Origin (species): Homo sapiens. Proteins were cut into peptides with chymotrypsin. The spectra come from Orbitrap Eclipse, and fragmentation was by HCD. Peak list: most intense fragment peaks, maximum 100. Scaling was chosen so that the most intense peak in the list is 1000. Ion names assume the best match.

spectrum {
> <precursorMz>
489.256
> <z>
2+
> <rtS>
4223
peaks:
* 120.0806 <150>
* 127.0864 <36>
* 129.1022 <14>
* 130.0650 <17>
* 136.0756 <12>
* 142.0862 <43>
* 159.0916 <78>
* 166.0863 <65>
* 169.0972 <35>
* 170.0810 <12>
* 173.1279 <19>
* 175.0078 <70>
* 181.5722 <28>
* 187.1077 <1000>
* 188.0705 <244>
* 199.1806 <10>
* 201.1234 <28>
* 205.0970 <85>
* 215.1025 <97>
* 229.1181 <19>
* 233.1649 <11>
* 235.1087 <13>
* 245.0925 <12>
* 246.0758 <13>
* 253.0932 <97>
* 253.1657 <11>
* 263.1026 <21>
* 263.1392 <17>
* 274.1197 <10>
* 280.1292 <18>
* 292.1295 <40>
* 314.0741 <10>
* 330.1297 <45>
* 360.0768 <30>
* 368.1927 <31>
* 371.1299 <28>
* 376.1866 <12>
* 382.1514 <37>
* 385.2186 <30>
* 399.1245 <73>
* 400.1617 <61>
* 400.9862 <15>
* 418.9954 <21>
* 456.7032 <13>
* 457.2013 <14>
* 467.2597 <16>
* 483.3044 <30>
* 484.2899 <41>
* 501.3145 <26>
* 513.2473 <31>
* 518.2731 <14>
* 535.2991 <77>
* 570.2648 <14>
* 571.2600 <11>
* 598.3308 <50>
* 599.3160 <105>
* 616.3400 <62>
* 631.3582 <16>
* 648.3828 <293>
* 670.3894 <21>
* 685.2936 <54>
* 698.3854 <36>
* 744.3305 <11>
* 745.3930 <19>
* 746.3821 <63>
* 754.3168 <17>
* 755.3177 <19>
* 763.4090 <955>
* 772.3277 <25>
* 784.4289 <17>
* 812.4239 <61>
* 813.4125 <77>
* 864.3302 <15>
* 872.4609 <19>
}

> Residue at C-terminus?
That is phenylalanine (F).

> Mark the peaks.
a2 (187.1077), y6 (763.4090), y5 (648.3828), Imm-F (120.0806), b5 (599.3160), b2 (215.1025), y4 (535.2991), y1 (166.0863), y6-17 (746.3821), b7 (812.4239), b3 (330.1297), internal VDLR (484.2899), b6 (698.3854), internal LRVN (483.3044), internal DLR (385.2186), internal DL-28 (201.1234), y2-17 (263.1026), a6 (670.3894), internal DL (229.1181), y6-18 (745.3930), y2 (280.1292), a7 (784.4289), y5-17 (631.3582), y4-17 (518.2731)

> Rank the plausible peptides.
DVDLRVNF
Probability correct: 99%
Runners-up: none found

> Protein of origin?
Pyruvate kinase PKM (PKM, P14618), residues 485 to 492.

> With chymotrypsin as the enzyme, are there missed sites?
After L4; 1 in total.

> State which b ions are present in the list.
b2, b3, b5, b6 and b7.